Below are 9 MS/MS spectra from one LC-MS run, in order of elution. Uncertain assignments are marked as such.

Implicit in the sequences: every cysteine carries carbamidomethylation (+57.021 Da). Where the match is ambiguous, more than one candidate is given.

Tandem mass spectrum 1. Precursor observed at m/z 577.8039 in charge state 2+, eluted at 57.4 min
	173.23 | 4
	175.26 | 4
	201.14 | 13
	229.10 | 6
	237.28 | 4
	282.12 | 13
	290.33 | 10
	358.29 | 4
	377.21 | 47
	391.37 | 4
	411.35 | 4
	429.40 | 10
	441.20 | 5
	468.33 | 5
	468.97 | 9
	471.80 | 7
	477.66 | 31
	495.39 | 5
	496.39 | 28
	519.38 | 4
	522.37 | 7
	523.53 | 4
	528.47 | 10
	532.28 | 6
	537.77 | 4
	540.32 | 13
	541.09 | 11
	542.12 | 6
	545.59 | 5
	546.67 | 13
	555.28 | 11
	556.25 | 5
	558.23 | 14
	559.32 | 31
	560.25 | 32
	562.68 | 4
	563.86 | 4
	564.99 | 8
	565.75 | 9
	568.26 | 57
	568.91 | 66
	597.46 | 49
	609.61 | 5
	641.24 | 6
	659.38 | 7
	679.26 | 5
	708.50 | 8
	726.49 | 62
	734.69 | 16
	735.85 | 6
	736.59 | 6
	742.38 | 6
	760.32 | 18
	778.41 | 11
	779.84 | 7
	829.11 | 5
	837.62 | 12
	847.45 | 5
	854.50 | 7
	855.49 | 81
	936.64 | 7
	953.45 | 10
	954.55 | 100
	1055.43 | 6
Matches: unknown

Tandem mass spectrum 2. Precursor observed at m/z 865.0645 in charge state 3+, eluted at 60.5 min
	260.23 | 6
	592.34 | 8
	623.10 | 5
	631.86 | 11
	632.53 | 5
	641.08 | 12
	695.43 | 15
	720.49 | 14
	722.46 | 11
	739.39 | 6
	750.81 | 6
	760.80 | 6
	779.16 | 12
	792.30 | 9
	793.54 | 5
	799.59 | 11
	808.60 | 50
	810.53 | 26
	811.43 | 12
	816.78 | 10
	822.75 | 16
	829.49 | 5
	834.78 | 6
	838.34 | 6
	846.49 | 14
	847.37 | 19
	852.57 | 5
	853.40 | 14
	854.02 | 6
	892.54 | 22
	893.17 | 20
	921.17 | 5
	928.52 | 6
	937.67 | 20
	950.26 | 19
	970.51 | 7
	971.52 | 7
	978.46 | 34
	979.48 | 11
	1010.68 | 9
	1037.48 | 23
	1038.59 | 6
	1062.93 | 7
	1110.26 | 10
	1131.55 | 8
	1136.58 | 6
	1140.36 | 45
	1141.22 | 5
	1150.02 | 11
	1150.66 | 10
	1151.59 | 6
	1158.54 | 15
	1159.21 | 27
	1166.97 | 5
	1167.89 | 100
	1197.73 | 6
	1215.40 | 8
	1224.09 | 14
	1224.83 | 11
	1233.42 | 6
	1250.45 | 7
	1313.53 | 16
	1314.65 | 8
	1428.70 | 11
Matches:
- KADHQDDGGIKDYGDGSNPTFDIK (confidence 99%)
PTMs: none
Molecular formula: C110H165N31O42
Matched intensity: 69%
From protein: Translation machinery-associated protein 46 (TMA46, Q12000)
Ions assigned: 260.23 y2; 631.86 b12-H2O++; 641.08 b12++; 695.43 b6; 720.49 y6; 722.46 b13++; 750.81 b14++; 779.16 y14++; 792.30 b7-H2O; 799.59 b15-H2O++; 808.60 b15++; 810.53 b7; 811.43 b7 isotope; 822.75 y23+++; 892.54 y17++; 928.52 b18-H2O++; 937.67 b18++; 950.26 y18++; 978.46 y9; 979.48 y9 isotope; 1037.48 b10; 1038.59 b10 isotope; 1110.26 b21++; 1140.36 y21++; 1150.66 y11; 1151.59 y11 isotope; 1158.54 b22-H2O++; 1167.89 b22++; 1197.73 y22++; 1224.09 b23++ or y23-H2O++; 1233.42 y23++; 1313.53 y12; 1314.65 y12 isotope; 1428.70 y13

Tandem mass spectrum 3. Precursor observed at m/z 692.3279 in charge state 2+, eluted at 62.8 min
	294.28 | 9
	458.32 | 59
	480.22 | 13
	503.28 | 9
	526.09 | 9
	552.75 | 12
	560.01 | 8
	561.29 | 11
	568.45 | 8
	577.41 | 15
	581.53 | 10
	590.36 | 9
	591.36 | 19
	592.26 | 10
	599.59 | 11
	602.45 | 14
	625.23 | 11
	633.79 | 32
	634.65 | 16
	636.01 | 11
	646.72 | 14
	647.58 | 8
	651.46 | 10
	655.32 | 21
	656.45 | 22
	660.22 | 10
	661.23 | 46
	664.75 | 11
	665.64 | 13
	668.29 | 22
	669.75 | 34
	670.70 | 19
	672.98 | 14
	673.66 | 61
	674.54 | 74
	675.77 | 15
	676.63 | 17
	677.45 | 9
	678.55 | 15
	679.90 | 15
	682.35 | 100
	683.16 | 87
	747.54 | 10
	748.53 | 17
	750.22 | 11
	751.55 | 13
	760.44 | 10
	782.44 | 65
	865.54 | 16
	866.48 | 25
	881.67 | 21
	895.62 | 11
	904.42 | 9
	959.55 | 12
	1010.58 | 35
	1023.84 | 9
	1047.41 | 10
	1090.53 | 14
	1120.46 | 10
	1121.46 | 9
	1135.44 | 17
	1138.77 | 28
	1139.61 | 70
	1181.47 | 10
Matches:
- LMEEVNSTGEFK (confidence 99%)
PTMs: none
Molecular formula: C59H94N14O22S
Matched intensity: 20%
From protein: General transcription and DNA repair factor IIH subunit TFB2 (TFB2, Q02939)
Ions assigned: 294.28 y2; 480.22 y4; 503.28 b4; 602.45 b5; 636.01 y11++; 668.29 y6; 782.44 y7; 904.42 b8; 1010.58 y9; 1090.53 b10; 1139.61 y10

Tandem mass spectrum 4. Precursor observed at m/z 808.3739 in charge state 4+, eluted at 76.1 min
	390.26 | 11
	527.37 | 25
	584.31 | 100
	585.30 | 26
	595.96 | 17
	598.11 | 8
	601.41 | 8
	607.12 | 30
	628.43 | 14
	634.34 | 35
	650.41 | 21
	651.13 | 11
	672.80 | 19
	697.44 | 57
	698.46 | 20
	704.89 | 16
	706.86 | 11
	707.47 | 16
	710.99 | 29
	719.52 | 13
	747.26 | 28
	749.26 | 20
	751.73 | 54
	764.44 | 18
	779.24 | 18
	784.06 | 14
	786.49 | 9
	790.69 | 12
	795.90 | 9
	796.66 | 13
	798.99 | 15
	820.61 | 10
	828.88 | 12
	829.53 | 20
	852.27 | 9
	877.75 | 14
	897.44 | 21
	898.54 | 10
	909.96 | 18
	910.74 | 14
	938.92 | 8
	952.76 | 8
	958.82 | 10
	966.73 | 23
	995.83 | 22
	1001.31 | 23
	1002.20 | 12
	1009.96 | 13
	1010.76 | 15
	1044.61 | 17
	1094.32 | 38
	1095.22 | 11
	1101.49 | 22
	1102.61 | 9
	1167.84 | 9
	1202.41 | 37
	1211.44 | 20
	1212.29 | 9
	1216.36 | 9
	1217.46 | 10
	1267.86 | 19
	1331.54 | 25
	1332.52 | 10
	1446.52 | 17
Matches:
- VEENEKQEDDDDKEDISPAFSLLGHTNR (confidence 99%)
PTMs: none
Molecular formula: C134H208N38O55
Matched intensity: 53%
From protein: Protein MAK11 (MAK11, P20484)
Ions assigned: 390.26 y3; 527.37 y4; 584.31 y5; 585.30 y5 isotope; 607.12 b15+++ or y11++; 634.34 y17+++; 650.41 y12++; 697.44 y6; 698.46 y6 isotope; 706.86 y13++; 764.44 y14++; 852.27 b14++; 897.44 y8; 898.54 y8 isotope; 909.96 b15++; 966.73 b16++; 1009.96 b17++; 1044.61 y9; 1094.32 b19++; 1101.49 b9; 1102.61 b9 isotope; 1167.84 b20++; 1202.41 b21-H2O++ or b21-NH3++; 1267.86 b22++; 1331.54 b11; 1332.52 b11 isotope; 1446.52 b12

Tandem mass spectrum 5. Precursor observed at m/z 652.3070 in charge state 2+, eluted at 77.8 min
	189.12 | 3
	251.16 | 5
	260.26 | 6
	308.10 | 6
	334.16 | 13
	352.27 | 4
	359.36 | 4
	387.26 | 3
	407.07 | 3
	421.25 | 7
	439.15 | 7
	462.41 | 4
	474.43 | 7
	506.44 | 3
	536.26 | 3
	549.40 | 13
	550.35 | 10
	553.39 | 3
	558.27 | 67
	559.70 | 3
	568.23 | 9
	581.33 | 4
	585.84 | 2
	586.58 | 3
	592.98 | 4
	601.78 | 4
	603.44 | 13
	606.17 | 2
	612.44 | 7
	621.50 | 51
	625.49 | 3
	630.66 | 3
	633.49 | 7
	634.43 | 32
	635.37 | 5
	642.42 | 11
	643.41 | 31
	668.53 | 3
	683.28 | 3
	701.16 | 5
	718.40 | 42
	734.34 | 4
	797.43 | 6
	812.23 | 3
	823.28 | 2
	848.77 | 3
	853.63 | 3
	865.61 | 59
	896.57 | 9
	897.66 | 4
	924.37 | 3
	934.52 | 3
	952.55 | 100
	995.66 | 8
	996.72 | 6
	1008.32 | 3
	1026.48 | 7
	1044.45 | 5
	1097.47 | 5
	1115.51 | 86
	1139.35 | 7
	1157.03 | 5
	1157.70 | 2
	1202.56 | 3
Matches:
- TSYSFDEDVLK (confidence 99%)
PTMs: none
Molecular formula: C58H86N12O22
Matched intensity: 65%
From protein: Transketolase 2 (TKL2, P33315)
Ions assigned: 189.12 b2; 260.26 y2; 334.16 b3-H2O; 352.27 b3; 359.36 y3; 421.25 b4-H2O; 439.15 b4; 474.43 y4; 549.40 y9-H2O++; 558.27 y9++; 568.23 b5-H2O; 603.44 y5; 643.41 p-H2O++; 683.28 b6-H2O; 718.40 y6; 865.61 y7; 934.52 y8-H2O; 952.55 y8; 1026.48 b9-H2O; 1044.45 b9; 1115.51 y9; 1157.70 b10; 1202.56 y10

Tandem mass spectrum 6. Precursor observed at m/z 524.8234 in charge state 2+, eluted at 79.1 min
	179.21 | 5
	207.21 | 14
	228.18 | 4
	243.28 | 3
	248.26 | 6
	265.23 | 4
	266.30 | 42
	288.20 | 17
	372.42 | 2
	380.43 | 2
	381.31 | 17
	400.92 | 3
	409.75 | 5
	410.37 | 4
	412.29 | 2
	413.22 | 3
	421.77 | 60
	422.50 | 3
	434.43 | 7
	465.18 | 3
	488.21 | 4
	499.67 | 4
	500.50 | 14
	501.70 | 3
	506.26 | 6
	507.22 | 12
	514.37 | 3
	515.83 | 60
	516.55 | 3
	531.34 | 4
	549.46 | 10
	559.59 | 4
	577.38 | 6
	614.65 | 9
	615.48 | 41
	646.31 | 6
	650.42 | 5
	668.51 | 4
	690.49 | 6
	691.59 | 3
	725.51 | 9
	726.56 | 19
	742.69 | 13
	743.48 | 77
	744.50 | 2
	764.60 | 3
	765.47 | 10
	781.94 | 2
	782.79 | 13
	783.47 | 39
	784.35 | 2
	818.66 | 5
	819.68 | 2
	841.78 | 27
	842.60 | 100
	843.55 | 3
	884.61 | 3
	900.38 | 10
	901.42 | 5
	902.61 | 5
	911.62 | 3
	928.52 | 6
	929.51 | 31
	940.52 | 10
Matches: not identified

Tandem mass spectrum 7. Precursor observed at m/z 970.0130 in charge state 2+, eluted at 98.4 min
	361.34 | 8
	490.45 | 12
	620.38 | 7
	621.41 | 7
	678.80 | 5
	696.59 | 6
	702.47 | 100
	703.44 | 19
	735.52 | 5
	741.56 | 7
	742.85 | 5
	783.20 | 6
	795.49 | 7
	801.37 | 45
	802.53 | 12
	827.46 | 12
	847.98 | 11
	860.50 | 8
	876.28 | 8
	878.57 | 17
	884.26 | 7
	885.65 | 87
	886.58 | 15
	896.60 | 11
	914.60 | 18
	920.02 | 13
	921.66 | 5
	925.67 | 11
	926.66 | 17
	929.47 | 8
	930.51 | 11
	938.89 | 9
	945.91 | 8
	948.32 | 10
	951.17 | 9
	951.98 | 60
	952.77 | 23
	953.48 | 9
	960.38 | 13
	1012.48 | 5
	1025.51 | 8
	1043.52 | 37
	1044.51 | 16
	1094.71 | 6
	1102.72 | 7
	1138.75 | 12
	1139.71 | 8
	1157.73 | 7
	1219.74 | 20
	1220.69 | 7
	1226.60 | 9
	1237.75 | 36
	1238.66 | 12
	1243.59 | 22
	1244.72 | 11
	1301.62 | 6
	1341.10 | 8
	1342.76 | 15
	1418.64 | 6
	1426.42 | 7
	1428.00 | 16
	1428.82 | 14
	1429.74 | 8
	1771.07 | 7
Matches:
- TPPISTVSIEIVPDEWR (confidence 99%)
PTMs: none
Molecular formula: C88H139N21O28
Matched intensity: 46%
From protein: mRNA transport regulator MTR10 (MTR10, Q99189)
Ions assigned: 361.34 y2; 490.45 y3; 696.59 b7; 702.47 y5; 703.44 y5 isotope; 801.37 y6; 802.53 y6 isotope; 878.57 b9-H2O; 896.60 b9; 914.60 y7; 1043.52 y8; 1044.51 y8 isotope; 1138.75 b11; 1219.74 b12-H2O; 1220.69 b12-H2O isotope; 1226.60 y10-NH3; 1237.75 b12; 1238.66 b12 isotope; 1243.59 y10; 1244.72 y10 isotope; 1342.76 y11

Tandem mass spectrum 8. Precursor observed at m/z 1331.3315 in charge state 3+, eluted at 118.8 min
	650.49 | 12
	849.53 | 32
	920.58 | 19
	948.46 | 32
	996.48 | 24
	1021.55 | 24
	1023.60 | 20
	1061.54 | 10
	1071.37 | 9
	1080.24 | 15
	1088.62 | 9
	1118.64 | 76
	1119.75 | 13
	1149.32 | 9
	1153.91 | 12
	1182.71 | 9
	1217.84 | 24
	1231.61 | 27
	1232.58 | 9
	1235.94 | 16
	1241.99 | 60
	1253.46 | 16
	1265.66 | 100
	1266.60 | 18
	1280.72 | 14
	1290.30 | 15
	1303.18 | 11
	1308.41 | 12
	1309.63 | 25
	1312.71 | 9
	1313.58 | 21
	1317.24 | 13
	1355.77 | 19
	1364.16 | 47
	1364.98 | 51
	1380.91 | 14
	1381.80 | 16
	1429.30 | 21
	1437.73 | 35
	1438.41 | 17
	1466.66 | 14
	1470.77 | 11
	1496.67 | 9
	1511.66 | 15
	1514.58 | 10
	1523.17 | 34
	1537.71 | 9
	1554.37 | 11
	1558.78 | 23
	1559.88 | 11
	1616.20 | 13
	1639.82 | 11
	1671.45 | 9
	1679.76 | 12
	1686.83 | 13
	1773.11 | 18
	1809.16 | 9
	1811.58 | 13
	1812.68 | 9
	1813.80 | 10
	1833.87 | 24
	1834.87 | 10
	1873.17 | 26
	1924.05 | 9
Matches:
- GPDPEVYQHEIPGGQLTNLLFQAQQLGLGEQWAETK (confidence 90%)
PTMs: none
Molecular formula: C179H271N47O57
Matched intensity: 59%
Ions assigned: 948.46 y8; 1023.60 b9 or b19++; 1061.54 y9; 1080.24 b20++; 1118.64 y10; 1119.75 y10 isotope; 1153.91 b21++; 1217.84 b22++; 1231.61 y11; 1232.58 y11 isotope; 1241.99 y33+++; 1253.46 b23++; 1265.66 b11; 1266.60 b11 isotope; 1308.41 b24-H2O++; 1317.24 b24++; 1364.16 y25++; 1437.73 b26++; 1466.66 b27++; 1470.77 y13-NH3; 1523.17 b28++; 1558.78 y14; 1559.88 y14 isotope; 1616.20 b30++; 1679.76 b31++; 1686.83 y15; 1773.11 b32++; 1833.87 y16; 1834.87 y16 isotope; 1873.17 b34++

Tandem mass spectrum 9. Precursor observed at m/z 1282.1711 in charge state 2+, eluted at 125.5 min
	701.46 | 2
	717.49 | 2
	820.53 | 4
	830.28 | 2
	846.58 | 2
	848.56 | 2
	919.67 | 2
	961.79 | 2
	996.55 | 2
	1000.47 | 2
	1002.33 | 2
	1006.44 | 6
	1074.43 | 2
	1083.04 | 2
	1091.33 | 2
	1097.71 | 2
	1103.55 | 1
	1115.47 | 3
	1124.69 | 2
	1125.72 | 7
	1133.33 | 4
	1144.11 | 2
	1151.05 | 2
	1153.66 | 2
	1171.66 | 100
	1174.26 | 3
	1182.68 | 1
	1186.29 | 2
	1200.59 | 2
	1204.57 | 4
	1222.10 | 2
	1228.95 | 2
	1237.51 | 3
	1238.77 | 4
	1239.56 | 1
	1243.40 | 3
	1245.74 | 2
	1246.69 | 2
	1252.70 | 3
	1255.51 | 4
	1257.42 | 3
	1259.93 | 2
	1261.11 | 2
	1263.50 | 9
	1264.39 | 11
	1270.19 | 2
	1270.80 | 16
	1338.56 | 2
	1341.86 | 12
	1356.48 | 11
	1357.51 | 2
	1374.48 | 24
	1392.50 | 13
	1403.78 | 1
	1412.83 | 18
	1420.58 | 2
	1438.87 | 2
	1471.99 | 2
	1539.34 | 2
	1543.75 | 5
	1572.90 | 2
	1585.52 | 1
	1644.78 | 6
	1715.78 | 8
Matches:
- LSSSLCTVATMAAVPLDSLSADILK (confidence 90%)
PTMs: only the fixed ones
Molecular formula: C110H191N27O38S2
Matched intensity: 63%
From protein: Pro-apoptotic serine protease NMA111 (NMA111, P53920)
Ions assigned: 820.53 a8; 846.58 y8; 1002.33 b10-H2O; 1133.33 b11-H2O; 1153.66 y11-H2O; 1171.66 y11; 1204.57 b12-H2O; 1252.70 y12-H2O; 1270.80 y12; 1341.86 y13; 1374.48 b14-H2O; 1392.50 b14; 1412.83 y14; 1543.75 y15; 1644.78 y16; 1715.78 y17

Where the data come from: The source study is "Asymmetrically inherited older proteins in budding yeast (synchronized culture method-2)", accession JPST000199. The sample was sourced from Saccharomyces cerevisiae. Sample details: run type: fraction series; material: mother cells; time: one synchronized cell cycle from virgin G1 cells; fraction: 3. Protein digestion was performed with trypsin. The instrument was LTQ Orbitrap. The fragment scans are low resolution (about ±0.5 m/z).